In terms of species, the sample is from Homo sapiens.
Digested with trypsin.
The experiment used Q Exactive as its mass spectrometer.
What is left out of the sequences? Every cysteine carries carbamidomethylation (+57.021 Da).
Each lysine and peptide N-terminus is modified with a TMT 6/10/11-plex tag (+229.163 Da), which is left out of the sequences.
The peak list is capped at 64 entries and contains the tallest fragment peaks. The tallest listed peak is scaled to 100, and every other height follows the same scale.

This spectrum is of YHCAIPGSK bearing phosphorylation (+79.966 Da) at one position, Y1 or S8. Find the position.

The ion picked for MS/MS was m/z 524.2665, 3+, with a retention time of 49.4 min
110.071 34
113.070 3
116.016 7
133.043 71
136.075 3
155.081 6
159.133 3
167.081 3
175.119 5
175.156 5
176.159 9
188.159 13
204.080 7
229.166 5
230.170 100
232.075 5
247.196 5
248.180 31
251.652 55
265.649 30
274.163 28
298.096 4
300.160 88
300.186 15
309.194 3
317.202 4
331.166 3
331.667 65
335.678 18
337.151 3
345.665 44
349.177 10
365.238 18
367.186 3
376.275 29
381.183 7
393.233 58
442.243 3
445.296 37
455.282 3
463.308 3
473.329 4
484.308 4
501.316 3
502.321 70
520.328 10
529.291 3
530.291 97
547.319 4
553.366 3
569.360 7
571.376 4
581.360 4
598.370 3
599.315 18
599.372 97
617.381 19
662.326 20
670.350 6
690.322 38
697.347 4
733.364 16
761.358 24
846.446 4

The answer is S8, corresponding to YHCAIPGS(+79.97)K. Checked against b3++ at 345.665, b1 at 393.233 and b2 at 530.291: S8 fits, no fit for Y1.

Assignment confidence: 0.99
Ion assignments: 110.071 is imm H | 133.043 is imm C(cam) | 136.075 is imm Y | 155.081 is int. PG | 204.080 is int. CA-CO | 230.170 is whole tag | 232.075 is int. CA | 265.649 is b2++ | 298.096 is int. HC | 300.186 is y4-H3PO4++ | 345.665 is b3++ | 349.177 is y4++ | 365.238 is a1 | 376.275 is y1 | 381.183 is b4++ | 393.233 is b1 | 445.296 is y2-H3PO4 | 502.321 is y3-H3PO4 | 530.291 is b2 | 599.372 is y4-H3PO4 | 662.326 is a3 | 690.322 is b3 | 697.347 is y4 | 733.364 is a4 | 761.358 is b4